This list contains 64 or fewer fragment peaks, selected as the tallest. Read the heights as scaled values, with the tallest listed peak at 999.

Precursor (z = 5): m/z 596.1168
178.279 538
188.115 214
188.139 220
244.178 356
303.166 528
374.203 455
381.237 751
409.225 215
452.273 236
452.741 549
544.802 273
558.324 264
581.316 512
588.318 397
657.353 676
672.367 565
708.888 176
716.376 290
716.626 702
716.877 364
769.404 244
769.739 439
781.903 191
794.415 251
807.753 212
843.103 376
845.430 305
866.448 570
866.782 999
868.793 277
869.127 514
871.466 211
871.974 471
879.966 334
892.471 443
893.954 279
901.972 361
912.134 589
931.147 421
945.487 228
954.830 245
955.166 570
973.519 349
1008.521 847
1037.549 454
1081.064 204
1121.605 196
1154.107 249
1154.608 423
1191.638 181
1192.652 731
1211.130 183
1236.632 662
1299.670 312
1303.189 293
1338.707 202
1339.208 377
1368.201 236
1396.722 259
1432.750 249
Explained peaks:
* 708.888 = z13²⁺
* 1037.549 = z19²⁺
* 1081.064 = z20²⁺
* 1154.608 = c21²⁺
Candidate sequences: {"EPLLM[+15.9949]SISTNLKNSFASALRTASPQQR": "45%"}

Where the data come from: Sample: Mus musculus. Conditions of this sample: material: hippocampal synaptosomes; treatment: DSSO cross-linking. Proteins were proteolysed with trypsin. Acquisition details: instrument LTQ Orbitrap, fragmentation ETD.